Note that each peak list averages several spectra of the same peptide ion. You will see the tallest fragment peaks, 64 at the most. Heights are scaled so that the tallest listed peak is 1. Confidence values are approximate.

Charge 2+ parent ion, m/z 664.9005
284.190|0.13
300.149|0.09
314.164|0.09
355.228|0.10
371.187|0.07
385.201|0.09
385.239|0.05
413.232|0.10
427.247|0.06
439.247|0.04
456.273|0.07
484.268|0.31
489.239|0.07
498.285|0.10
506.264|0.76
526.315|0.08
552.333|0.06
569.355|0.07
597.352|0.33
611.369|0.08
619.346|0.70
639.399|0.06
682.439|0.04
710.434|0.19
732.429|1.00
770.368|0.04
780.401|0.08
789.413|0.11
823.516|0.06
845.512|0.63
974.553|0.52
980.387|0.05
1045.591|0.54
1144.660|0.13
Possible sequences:
#1 LAVAEILLPAYR (99%)
Bonds covered: 7 of 11
Order taken from the database: L1-A2, P9-R12
Interpreted peaks: b3 = 284.19 | int. VAE = 300.15 | int. AEI = 314.16 | b4 = 355.23 | int. AVAE = 371.19 | int. VAEI = 413.23 | int. AEIL = 427.25 | a5 = 456.27 | b5 = 484.27 | y4-NH3 = 489.24 | y4 = 506.26 | a6 = 569.36 | b6 = 597.35 | y5 = 619.35 | a7 = 682.44 | b7 = 710.43 | y6 = 732.43 | b8 = 823.52 | y7 = 845.51 | y8 = 974.55 | y9 = 1045.59 | y10 = 1144.66

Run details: Species sampled: Zea mays. Fragmentation type: CID.